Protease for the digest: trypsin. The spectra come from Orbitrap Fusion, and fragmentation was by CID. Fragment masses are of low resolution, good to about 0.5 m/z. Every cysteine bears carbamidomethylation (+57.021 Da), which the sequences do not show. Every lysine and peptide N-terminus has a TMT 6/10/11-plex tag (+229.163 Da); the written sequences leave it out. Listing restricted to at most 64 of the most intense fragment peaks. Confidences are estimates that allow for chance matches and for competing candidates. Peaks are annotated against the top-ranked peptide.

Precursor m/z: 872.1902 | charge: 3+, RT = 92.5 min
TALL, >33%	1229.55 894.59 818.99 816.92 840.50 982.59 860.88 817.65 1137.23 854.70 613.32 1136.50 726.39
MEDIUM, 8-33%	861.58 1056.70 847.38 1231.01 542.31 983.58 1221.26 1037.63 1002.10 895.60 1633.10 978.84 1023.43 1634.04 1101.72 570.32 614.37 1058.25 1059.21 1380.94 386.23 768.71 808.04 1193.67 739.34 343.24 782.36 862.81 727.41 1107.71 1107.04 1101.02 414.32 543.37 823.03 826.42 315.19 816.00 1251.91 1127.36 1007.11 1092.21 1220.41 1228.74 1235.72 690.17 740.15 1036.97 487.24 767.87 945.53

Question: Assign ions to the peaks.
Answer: 315.19 (a1) | 343.24 (b1) | 386.23 (a2) | 414.32 (b2) | 542.31 (b3) | 543.37 (b3 iso1) | 570.32 (y6) | 613.32 (b4) | 614.37 (b4 iso1) | 726.39 (b5) | 727.41 (b5 iso1) | 768.71 (y13²⁺) | 816.92 (y14²⁺) | 854.70 (b6) | 860.88 (b12²⁺) | 894.59 (y9) | 895.60 (y9 iso1) | 945.53 (y16²⁺) | 982.59 (b7) | 983.58 (b7 iso1) | 1023.43 (b15²⁺) | 1036.97 (y18²⁺) | 1101.02 (y19²⁺) | 1136.50 (b9 or y20²⁺) | 1235.72 (b10) | 1251.91 (y10) | 1633.10 (y14) | 1634.04 (y14 iso1)

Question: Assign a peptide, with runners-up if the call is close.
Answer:
1. IAQALQQPGVQKPQVAGPAVR (99%)

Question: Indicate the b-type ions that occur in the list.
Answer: b1, b2, b3, b4, b5, b6, b7, b10, b12 and b15.

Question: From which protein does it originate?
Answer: Uncharacterized protein (PAPYR_3552, A0ABQ8ULW4), residues 469 to 489.